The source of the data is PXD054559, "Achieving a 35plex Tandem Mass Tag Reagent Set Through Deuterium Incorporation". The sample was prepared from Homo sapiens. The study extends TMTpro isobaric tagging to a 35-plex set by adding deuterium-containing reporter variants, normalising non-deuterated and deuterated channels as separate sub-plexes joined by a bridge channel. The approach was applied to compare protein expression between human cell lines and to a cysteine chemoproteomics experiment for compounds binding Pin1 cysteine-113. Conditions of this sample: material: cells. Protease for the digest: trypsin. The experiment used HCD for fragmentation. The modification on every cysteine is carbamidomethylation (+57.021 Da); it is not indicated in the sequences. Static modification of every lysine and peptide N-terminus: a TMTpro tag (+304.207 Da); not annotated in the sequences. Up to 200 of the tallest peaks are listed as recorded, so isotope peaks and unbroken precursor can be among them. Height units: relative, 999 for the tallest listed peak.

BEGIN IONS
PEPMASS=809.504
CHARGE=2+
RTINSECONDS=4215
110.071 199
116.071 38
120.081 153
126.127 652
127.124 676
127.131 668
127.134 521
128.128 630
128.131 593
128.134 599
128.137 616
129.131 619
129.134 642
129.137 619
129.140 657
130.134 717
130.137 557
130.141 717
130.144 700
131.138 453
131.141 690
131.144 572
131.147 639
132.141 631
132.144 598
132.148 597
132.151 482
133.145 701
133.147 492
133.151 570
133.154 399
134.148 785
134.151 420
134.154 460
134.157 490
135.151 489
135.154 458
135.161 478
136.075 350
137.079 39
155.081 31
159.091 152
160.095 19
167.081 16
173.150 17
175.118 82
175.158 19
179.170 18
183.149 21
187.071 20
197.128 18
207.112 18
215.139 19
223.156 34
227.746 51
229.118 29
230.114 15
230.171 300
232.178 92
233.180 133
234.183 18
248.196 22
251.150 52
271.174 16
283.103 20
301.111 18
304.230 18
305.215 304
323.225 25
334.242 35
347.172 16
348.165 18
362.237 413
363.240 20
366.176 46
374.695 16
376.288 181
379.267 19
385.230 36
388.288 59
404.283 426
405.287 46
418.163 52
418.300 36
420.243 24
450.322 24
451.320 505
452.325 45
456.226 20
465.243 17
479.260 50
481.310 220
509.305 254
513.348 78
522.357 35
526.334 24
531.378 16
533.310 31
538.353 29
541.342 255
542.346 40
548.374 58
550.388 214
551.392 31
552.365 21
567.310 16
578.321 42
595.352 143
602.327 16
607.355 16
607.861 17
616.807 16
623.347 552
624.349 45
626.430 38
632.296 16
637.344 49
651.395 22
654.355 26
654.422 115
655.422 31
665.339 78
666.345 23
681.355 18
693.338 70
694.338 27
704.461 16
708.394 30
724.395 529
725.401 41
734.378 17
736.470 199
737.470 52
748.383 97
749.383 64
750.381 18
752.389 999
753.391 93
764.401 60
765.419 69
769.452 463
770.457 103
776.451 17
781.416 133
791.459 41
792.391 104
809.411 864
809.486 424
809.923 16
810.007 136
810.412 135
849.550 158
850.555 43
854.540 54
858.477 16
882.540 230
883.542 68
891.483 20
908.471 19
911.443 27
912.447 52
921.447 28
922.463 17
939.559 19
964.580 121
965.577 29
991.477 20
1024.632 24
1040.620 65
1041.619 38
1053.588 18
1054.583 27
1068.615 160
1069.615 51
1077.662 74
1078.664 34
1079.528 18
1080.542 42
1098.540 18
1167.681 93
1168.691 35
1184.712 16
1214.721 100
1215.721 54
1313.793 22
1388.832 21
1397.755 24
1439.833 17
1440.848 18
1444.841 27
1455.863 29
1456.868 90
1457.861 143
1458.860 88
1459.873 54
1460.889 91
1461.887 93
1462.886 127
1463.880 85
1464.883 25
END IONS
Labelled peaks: y1+ +K = 451.320; y2+ +V = 550.388; y3+ +W = 736.470; y4+ +L = 849.550; y5+ +D = 964.580; y6+ +L = 1077.662; y7+ +H = 1214.721; y7++ = 607.861; b1+ +V = 404.283; b2+ +H = 541.342; b3+ +L = 654.422; b4+ +D = 769.452; b4++ = 385.230; b5+ +L = 882.540; b6+ +W = 1068.615; b7+ +V = 1167.681; a1+ = 376.288; a2+ = 513.348; a3+ = 626.430; a5+ = 854.540; a6+ = 1040.620; internal HLD = 366.176; internal HLDL = 479.260; imm H = 110.071; imm W = 159.091; whole tag = 305.215; reporter = 126.127; reporter = 127.124; reporter = 127.131; reporter = 127.134; reporter = 128.128; reporter = 128.131; reporter = 128.134; reporter = 128.137; reporter = 129.131; reporter = 129.134; reporter = 129.137; reporter = 129.140; reporter = 130.134; reporter = 130.137; reporter = 130.141; reporter = 130.144; reporter = 131.138; reporter = 131.141; reporter = 131.144; reporter = 131.147; reporter = 132.141; reporter = 132.144; reporter = 132.148; reporter = 132.151; reporter = 133.145; reporter = 133.147; reporter = 133.151; reporter = 133.154; reporter = 134.148; reporter = 134.151; reporter = 134.154; reporter = 134.157; reporter = 135.151; reporter = 135.154; reporter = 135.161; imm W isotope = 160.095; b1+ isotope = 405.287; y1+ isotope = 452.325; b2+ isotope = 542.346; y2+ isotope = 551.392; b3+ isotope = 655.422; y3+ isotope = 737.470; b4+ isotope = 770.457; y4+ isotope = 850.555; b5+ isotope = 883.542; y5+ isotope = 965.577; a6+ isotope = 1041.619; b6+ isotope = 1069.615; y6+ isotope = 1078.664; b7+ isotope = 1168.691; y7+ isotope = 1215.721
Potential peptides: {"VHLDLWVK": "firm, 99%"}
Mods: only the fixed ones | Formula: C65[13C]14H126N14[15N]4O17 | Calculated mass: 1616.9899 Da | Intensity explained: 73% | Cleavages seen: 7 of 7 | Organism: Homo sapiens | Precursor neutral mass: 1616.993 Da